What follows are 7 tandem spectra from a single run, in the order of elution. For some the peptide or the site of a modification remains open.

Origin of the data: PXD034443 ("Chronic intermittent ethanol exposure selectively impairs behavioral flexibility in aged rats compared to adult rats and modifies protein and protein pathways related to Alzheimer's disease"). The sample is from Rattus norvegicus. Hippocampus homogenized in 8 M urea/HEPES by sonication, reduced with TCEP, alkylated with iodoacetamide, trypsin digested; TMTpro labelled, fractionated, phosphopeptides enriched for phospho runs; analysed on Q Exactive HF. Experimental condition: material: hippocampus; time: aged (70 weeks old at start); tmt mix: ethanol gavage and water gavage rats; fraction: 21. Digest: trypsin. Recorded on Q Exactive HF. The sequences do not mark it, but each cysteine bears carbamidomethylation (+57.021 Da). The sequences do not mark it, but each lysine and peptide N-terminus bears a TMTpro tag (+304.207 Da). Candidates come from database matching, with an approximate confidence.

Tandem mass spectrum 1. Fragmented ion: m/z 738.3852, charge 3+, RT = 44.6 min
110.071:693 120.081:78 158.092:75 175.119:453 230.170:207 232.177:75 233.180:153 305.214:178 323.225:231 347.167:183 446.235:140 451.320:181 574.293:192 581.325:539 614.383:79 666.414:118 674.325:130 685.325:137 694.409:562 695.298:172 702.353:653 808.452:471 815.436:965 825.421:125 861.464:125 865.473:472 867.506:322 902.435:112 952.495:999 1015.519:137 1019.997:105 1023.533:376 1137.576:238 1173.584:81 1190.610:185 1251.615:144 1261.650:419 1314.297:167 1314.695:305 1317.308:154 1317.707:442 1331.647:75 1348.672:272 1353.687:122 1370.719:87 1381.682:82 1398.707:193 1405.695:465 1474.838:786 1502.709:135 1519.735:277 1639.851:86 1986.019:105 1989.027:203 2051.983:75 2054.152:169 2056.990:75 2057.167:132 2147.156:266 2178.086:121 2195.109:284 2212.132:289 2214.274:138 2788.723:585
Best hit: EFINGPNNAHIQQVGDR
Certainty: 0.99
Molecular formula: C89[13C]7H150N28[15N]2O30
Organism: Rattus norvegicus
Observed mass: 2212.134 Da
Explained peaks: 175.12: y1+; 347.17: y3+; 446.24: y4+; 574.29: y5+; 702.35: y6+; 815.44: y7+; 952.50: y8+; 1023.53: y9+; 1137.58: y10+; 1251.62: y11+; 1348.67: y12+; 1405.70: y13+; 1519.74: y14+; 581.33: b2+; 694.41: b3+; 808.45: b4+; 865.47: b5+; 1190.61: b8+; 1261.65: b9+; 1398.71: b10+; 1639.85: b12+; 158.09: y1-NH3+; 685.33: y6-NH3+; 1331.65: y12-NH3+; 1502.71: y14-NH3+; 1173.58: b8-NH3+; 1381.68: b10-NH3+; 666.41: a3+; 1370.72: a10+; 110.07: imm H; 120.08: imm F; 305.21: whole tag

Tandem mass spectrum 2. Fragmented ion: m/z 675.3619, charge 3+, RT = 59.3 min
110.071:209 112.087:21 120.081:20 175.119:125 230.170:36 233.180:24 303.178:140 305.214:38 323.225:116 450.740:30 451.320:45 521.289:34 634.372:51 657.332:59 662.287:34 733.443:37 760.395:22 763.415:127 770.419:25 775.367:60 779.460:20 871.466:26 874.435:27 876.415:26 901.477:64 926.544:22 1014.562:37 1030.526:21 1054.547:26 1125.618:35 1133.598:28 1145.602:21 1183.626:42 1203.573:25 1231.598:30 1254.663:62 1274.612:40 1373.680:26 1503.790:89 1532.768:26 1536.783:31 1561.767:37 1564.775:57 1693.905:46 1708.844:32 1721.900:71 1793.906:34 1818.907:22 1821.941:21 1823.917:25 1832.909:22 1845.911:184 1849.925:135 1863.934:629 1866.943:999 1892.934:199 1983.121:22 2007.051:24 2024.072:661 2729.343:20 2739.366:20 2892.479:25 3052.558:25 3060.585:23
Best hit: unassigned
Observed mass: 2023.064 Da

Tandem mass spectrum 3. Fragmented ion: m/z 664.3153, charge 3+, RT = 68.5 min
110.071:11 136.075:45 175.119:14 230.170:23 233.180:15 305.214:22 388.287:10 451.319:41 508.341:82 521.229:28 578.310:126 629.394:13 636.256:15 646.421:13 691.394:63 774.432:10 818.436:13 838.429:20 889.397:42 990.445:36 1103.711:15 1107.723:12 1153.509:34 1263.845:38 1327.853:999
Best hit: GTDIM[+15.9949]YTGT[-18.0106]LDCWR
Certainty: 0.75
Lower-ranked matches: GTDIM[+15.9949]YT[-18.0106]GTLDCWR, 0.10; something unlisted, 0.15
Localization is not certain.
Observed mass: 1989.924 Da
Explained peaks (first sequence): 175.12: y1+; 521.23: y3+; 636.26: y4+; 889.40: y7+; 990.45: y8+; 1153.51: y9+; 578.31: b3+; 691.39: b4+; 838.43: b5+; 774.43: b5-CH4SO+; 136.08: imm Y; 305.21: whole tag

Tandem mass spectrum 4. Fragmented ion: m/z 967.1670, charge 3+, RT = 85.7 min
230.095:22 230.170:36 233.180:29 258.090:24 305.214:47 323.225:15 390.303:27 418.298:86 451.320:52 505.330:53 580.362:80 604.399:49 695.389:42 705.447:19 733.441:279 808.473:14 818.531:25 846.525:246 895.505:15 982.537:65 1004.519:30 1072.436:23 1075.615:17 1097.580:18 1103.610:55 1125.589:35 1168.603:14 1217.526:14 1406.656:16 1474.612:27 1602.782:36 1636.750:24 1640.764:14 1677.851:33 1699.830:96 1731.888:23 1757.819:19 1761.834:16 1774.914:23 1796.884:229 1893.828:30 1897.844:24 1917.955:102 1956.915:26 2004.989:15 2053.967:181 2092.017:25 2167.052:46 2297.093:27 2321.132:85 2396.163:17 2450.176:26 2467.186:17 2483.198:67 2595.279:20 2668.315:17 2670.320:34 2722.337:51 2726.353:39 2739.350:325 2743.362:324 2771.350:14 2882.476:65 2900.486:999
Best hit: LSVEIPCPPPVSEADSSIDEK, carrying a sodium ion in place of a proton (+21.982 Da) at an undetermined site
Certainty: 0.90
Organism: Rattus norvegicus
Observed mass: 2898.479 Da
Explained peaks: 451.32: y1+; 580.36: y2+; 695.39: y3+; 808.47: y4+; 895.51: y5+; 982.54: y6+; 1168.60: y8+; 1406.66: y10+; 1602.78: y12+; 1699.83: y13+; 1796.88: y14+; 1956.92: y15+; 2053.97: y16+; 2167.05: y17+; 418.30: b1+; 505.33: b2+; 604.40: b3+; 733.44: b4+; 846.53: b5+; 1103.61: b7+; 1731.89: b13+; 1917.96: b15+; 2004.99: b16+; 2092.02: b17+; 390.30: a1+; 705.45: a4+; 818.53: a5+; 1075.62: a7+; 230.10: internal-PC-CO; 258.09: internal-PC; 305.21: whole tag

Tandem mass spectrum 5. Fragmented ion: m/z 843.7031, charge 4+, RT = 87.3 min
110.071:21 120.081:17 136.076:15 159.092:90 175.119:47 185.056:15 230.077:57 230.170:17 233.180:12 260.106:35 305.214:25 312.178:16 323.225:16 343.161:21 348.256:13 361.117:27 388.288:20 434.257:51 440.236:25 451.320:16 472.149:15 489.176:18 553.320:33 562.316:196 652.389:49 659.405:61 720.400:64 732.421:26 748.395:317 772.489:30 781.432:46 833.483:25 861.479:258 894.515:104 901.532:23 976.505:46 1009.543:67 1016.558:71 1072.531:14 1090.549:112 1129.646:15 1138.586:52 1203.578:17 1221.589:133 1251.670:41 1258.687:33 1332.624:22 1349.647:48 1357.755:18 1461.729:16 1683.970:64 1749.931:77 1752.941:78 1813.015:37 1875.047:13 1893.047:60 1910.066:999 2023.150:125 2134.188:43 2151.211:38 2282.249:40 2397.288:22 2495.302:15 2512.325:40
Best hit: EQWLN[+0.9840]NMQIPEKLEDLEVIQHR
Certainty: 0.90
Lower-ranked matches: EQWLNN[+0.9840]MQIPEKLEDLEVIQHR, 0.10
Localization is not certain.
Molecular formula: C137[13C]14H241N35[15N]4O45S
Organism: Rattus norvegicus
Observed mass: 3370.783 Da
Explained peaks (first sequence): 175.12: y1+; 312.18: y2+; 440.24: y3+; 553.32: y4+; 652.39: y5+; 781.43: y6+; 894.52: y7+; 1009.54: y8+; 1138.59: y9+; 1251.67: y10+; 1683.97: y11+; 1813.02: y12+; 1910.07: y13+; 2023.15: y14+; 2151.21: y15+; 2282.25: y16+; 434.26: b1+; 562.32: b2+; 748.40: b3+; 861.48: b4+; 976.51: b5+; 1090.55: b6+; 1221.59: b7+; 1349.65: b8+; 833.48: y11-H2O++; 1893.05: y13-NH3+; 2134.19: y15-NH3+; 1072.53: b6-H2O+; 1203.58: b7-H2O+; 1332.62: b8-NH3+; 720.40: a3+; 230.08: internal-N[+0.9840]N; 260.11: internal-MQ; 343.16: internal-LN[+0.9840]N; 361.12: internal-N[+0.9840]NM; 489.18: internal-N[+0.9840]NMQ; 659.41: internal-PEK; 772.49: internal-IPEK; 901.53: internal-PEKLE; 1016.56: internal-PEKLED; 110.07: imm H; 159.09: imm W; 305.21: whole tag

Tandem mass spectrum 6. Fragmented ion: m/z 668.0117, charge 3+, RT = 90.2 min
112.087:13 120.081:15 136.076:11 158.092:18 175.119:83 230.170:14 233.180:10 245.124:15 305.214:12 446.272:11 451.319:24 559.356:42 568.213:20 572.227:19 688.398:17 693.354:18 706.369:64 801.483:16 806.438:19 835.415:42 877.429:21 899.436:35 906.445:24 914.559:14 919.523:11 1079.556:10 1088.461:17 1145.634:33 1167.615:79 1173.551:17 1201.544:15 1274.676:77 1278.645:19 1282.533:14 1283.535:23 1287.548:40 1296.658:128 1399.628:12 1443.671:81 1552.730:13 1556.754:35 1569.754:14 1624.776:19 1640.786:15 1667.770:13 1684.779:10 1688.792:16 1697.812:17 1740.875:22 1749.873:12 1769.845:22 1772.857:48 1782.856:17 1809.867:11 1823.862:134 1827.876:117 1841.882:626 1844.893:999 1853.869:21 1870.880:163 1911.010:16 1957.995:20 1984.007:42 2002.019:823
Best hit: GAGTDEACLIEILASR plus a sodium ion in place of a proton (+21.982 Da), site not determined
Certainty: 0.90
Observed mass: 2001.013 Da
Explained peaks: 175.12: y1+; 446.27: y4+; 559.36: y5+; 688.40: y6+; 801.48: y7+; 914.56: y8+; 1145.63: y10+; 1296.66: y11+; 1569.75: y14+; 1640.79: y15+; 706.37: b5+; 1088.46: b8+; 1201.54: b9+; 1443.67: b11+; 1556.75: b12+; 1740.88: b14+; 158.09: y1-NH3+; 245.12: y2-NH3+; 1278.65: y11-H2O+; 1552.73: y14-NH3+; 1173.55: a9+; 2002.02: precursor+; 112.09: imm R-NH3; 305.21: whole tag

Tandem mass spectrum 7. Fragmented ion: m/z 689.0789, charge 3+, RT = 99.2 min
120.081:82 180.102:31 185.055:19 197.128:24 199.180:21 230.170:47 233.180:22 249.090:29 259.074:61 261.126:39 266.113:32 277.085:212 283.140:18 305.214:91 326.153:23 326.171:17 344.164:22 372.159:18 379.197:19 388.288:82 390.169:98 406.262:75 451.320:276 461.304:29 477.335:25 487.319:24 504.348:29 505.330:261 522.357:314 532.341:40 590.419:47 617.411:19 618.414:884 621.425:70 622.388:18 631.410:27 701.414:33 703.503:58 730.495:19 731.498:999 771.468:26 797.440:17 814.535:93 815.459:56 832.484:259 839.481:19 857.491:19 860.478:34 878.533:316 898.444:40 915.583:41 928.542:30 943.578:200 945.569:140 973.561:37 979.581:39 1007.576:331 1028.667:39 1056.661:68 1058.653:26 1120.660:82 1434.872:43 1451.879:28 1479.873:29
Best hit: TVLIM[+15.9949]ELINN[-17.0265]VAK
Certainty: 0.65
Lower-ranked matches: TVLIM[+15.9949]ELIN[-17.0265]NVAK, 0.05; something unlisted, 0.30
Localization is not certain.
Observed mass: 2064.215 Da
Explained peaks (first sequence): 451.32: y1+; 522.36: y2+; 621.43: y3+; 832.48: y5+; 945.57: y6+; 1058.65: y7+; 406.26: b1+; 505.33: b2+; 618.41: b3+; 731.50: b4+; 878.53: b5+; 1007.58: b6+; 1120.66: b7+; 504.35: y2-H2O+; 701.41: y4-NH3+; 815.46: y5-NH3+; 928.54: y6-NH3+; 487.32: b2-H2O+; 814.54: b5-CH4SO+; 943.58: b6-CH4SO+; 1056.66: b7-CH4SO+; 1479.87: b11-CH4SO+; 477.34: a2+; 590.42: a3+; 703.50: a4+; 979.58: a6+; 249.09: internal-M[+15.9949]E-CO; 259.07: internal-M[+15.9949]E-H2O; 261.13: internal-IM[+15.9949]; 277.09: internal-M[+15.9949]E; 372.16: internal-IM[+15.9949]E-H2O; 390.17: internal-IM[+15.9949]E; 305.21: whole tag